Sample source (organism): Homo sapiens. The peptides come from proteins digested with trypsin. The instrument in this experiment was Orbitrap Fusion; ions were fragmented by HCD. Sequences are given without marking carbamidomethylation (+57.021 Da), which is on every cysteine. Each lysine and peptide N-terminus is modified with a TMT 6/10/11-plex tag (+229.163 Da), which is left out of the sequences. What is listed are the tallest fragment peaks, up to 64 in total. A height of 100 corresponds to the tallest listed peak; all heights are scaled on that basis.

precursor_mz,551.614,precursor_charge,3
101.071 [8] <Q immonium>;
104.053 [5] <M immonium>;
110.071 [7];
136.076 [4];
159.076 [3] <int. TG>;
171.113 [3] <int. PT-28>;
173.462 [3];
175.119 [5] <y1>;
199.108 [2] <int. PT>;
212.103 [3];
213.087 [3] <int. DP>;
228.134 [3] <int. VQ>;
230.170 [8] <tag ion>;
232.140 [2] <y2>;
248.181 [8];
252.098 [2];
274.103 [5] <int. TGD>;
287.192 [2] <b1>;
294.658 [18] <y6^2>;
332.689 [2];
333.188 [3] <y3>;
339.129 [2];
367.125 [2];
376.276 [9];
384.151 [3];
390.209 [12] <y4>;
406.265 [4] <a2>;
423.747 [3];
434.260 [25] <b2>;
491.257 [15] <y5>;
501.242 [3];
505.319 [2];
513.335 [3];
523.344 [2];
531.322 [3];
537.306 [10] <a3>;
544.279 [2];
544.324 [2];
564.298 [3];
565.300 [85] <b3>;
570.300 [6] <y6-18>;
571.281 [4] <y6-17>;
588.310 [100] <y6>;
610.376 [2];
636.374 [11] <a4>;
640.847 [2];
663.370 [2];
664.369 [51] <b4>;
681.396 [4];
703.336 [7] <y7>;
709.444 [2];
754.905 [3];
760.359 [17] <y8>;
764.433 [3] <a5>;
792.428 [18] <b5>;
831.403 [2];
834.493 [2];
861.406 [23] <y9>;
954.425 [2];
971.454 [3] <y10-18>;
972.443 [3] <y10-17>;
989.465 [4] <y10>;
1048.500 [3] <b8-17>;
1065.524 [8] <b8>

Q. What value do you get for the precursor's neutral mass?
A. From (m/z − 1.00728) × 3 we get 1651.820 Da.

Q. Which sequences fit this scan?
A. {"GFMVQTGDPTGTGR": "very high, 99%"}

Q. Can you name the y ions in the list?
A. y1, y2, y3, y4, y5, y6, y7, y8, y9 and y10.

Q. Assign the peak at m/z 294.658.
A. The ion at m/z 294.658 is y6^2, corresponding to the last 6 residues (PTGTGR), charge 2+.

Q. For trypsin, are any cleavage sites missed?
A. None present.